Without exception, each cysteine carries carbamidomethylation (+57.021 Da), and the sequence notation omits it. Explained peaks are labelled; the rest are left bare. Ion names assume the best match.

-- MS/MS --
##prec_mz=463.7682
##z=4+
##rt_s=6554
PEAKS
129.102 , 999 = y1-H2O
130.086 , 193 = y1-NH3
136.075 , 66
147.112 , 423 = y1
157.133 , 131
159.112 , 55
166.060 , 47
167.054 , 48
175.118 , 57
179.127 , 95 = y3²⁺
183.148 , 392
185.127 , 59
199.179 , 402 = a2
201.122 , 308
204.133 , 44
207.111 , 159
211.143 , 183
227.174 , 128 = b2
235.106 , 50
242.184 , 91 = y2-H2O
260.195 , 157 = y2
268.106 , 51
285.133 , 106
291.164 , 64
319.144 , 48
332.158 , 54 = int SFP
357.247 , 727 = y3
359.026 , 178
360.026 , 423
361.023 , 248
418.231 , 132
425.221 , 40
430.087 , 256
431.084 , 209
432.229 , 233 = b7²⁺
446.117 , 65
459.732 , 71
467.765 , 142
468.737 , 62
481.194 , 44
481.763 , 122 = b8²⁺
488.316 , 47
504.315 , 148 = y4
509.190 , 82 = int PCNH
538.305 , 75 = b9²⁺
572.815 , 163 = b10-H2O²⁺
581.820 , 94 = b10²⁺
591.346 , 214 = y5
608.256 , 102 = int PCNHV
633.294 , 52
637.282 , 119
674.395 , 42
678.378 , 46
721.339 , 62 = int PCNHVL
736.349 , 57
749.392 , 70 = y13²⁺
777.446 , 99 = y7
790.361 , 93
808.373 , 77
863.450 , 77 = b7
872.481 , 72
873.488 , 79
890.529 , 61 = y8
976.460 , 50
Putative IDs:
- IIKPCNHVLSVSFPIK (very strong)
PTMs: only the fixed ones | Formula: C86H142N22O21S | Theoretical neutral mass: 1851.0441 Da | Share of listed intensity explained: 52% | Bond coverage: 11 of 15 | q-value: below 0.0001

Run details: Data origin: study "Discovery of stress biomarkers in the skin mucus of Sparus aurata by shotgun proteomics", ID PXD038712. The sample was obtained from Sparus aurata. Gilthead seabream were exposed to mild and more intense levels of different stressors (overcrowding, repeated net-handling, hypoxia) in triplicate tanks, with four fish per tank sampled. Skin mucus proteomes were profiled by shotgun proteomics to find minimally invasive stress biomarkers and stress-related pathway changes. Experimental condition: material: skin mucus; treatment: repeated net-handling. Proteolysis was carried out with trypsin. Which instrument? Q Exactive.